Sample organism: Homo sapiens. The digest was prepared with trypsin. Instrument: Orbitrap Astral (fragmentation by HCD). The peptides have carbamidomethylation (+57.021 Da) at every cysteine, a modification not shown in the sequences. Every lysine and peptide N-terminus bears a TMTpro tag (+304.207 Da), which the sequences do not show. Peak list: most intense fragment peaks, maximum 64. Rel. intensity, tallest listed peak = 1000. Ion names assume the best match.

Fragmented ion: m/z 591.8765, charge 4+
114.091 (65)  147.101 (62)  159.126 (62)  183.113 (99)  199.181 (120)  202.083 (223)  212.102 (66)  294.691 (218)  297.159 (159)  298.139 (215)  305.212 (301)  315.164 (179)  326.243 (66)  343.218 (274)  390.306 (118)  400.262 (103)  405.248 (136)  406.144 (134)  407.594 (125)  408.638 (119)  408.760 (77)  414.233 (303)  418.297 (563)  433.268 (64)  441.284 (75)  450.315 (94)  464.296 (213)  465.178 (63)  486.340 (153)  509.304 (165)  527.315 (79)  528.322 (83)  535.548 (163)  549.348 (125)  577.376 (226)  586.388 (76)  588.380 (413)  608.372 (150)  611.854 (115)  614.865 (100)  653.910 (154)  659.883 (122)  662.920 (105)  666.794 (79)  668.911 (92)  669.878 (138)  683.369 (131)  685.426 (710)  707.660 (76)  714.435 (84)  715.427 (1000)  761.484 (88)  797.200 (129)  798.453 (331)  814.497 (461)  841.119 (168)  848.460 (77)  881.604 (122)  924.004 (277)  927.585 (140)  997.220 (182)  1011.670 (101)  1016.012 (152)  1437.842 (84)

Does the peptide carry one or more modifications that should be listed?
None to report.

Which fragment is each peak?
588.380 [y_2], 294.691 [y_2++], 685.426 [y_3], 343.218 [y_3++], 549.348 [y_7++], 662.920 [y_9++], 418.297 [b_1], 586.388 [b_3], 715.427 [b_4], 814.497 [b_5], 927.585 [b_6], 653.910 [y_9-H2O++], 390.306 [a_1], 298.139 [PAE internal], 315.164 [LNS internal], 326.243 [VLI internal], 414.233 [NSIV internal], 305.212 [whole tag]

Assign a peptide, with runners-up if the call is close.
IPAEVLILNSIVLPHK
Probability: 0.99

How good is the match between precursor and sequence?
The deviation from the calculated m/z of 591.8773 is -1.4 ppm.

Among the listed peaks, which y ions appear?
y2, y3, y7 and y9.